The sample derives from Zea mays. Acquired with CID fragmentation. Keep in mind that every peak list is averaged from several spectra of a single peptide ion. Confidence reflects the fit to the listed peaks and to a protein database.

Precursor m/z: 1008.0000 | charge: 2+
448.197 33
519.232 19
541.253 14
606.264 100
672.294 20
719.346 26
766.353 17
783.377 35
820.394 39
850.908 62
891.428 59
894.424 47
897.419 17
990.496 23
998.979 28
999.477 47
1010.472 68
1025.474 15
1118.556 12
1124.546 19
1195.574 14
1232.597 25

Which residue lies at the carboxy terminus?
K = lysine.

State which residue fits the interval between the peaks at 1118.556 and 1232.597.
The residue mass of asparagine (N) is 114.043, which matches the gap of 114.041.

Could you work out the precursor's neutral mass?
M = (m/z − 1.00728) × 2 = 2013.985 Da.

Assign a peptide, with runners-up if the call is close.
#1 INSPEEINQVATISAN(deam)GEK (99%)

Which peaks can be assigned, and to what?
y6 = 606.264, y16 2+ = 850.908, y9 = 891.428, y17 2+ = 894.424, parent-NH3 2+ = 999.477, y8 = 820.394, b7 = 783.377, y4 = 448.197, parent-H2O 2+ = 998.979, y7 = 719.346, y12 = 1232.597, y10 = 990.496, b10 = 1124.546, y5 = 519.232, b8 = 897.419, b7-NH3 = 766.353, b9 = 1025.474, b5 = 541.253, b11 = 1195.574, y11 = 1118.556